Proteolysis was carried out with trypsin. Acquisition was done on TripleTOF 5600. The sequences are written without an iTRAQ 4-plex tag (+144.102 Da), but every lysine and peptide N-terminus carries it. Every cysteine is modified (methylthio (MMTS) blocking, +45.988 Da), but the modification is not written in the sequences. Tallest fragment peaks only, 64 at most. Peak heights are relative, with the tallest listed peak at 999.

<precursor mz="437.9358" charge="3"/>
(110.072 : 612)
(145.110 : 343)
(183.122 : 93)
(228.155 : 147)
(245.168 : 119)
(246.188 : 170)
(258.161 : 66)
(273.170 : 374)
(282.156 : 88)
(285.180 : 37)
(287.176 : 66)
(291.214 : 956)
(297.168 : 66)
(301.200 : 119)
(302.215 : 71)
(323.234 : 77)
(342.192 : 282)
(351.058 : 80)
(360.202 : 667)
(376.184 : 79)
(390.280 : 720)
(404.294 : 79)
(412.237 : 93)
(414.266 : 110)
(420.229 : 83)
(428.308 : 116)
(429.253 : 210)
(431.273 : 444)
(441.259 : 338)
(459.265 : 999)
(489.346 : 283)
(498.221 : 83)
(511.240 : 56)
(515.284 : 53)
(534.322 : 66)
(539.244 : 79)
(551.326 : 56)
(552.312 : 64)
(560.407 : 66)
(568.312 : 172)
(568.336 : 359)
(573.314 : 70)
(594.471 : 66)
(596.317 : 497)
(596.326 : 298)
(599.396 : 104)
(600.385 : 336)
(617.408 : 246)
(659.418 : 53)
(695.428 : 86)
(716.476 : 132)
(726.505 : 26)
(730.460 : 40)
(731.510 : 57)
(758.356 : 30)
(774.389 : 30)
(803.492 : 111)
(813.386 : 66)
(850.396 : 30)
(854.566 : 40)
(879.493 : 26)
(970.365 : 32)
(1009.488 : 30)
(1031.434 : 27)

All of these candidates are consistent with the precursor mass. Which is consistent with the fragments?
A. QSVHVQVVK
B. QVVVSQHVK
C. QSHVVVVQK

A (QSVHVQVVK). Matching the b and y ions to the spectrum gives 10 for A, 3 for B and 6 for C.

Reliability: firm, 99%
Matched peaks:
mz,ion
459.265,b_3
291.214,y_1
390.280,y_2
360.202,b_2
110.072,immonium H
431.273,a_3
273.170,b_1
145.110,intact tag
441.259,b_3-H2O
600.385,y_4-NH3
596.326,b_4
489.346,y_3
342.192,b_2-H2O
617.408,y_4
716.476,y_5
245.168,a_1
599.396,y_4-H2O
412.237,b_6++